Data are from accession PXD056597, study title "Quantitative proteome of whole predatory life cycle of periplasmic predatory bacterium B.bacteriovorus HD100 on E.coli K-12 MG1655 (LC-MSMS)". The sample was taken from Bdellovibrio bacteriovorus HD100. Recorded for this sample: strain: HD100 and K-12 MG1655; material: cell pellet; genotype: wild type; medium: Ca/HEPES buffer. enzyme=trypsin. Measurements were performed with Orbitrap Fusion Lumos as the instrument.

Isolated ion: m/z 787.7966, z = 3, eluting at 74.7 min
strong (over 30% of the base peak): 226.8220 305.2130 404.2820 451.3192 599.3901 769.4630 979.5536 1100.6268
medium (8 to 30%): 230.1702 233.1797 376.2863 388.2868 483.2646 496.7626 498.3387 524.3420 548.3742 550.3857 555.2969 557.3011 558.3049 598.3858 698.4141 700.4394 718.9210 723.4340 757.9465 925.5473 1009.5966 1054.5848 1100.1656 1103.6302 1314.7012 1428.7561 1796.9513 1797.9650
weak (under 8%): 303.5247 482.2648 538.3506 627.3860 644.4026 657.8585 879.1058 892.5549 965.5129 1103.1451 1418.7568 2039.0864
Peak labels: {"y4": 498.3387, "y5": 627.3860, "y6": 698.4141, "y8": 925.5473, "y9": 1054.5848, "y11": 1314.7012, "y11++": 657.8585, "y12": 1428.7561, "y14++": 979.5536, "b1": 404.2820, "b4++": 524.3420, "b7++": 718.9210, "a1": 376.2863, "int(PK(+304.21)N)": 644.4026, "tag ion": 305.2130}
Putative peptide: (+304.21)-VPK(+304.21)NPYENLAEPLIR (prob. 99%)
Mass error: -1.4 ppm; Explained intensity: 34%; Species: Bdellovibrio bacteriovorus